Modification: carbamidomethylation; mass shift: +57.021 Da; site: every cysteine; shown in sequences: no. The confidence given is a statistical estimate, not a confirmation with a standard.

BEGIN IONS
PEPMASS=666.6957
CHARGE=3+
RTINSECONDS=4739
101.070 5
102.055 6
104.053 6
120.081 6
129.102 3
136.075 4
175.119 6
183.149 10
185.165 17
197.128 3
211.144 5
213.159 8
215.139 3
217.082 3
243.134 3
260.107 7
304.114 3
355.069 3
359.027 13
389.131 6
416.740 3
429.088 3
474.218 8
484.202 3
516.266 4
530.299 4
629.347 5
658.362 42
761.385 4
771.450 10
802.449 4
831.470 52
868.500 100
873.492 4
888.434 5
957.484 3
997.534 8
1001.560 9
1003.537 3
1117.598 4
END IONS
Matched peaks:
175.119 → y1 +R
530.299 → y4 +NQI
658.362 → y6 +GA
771.450 → y7 +L
868.500 → y8 +P
997.534 → y9 +E
213.159 → b2 +LV
516.266 → b5 +TSD
629.347 → b6 +I
888.434 → b8 +MQ
185.165 → a2
183.149 → int(PL-28)
211.144 → int(PL)
215.139 → int(LE-28)
243.134 → int(LE)
260.107 → int(MQ)
304.114 → int(TSD)
101.070 → imm Q
102.055 → imm E
104.053 → imm M
Putative IDs:
1) LVTSDIMQLEPLGANQIR, probability 0.99
Mods: none; Chemical formula: C86H148N24O28S; Monoisotopic mass: 1997.0616 Da; Mass error: +1.9 ppm; Explained intensity: 65%; Backbone bonds with an ion: 10 of 17; Order not fixed by the main ion series: L1-V2, T3-D5, M7-Q8, G13-A14, N15-I17

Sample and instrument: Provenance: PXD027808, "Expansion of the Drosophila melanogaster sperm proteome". Sample organism: Drosophila melanogaster. The sample: strain: w1118; material: sperm from seminal vesicles; time: 7 days old; medium: cornmeal medium. The peptides come from proteins digested with trypsin. The peptides were measured on Q Exactive.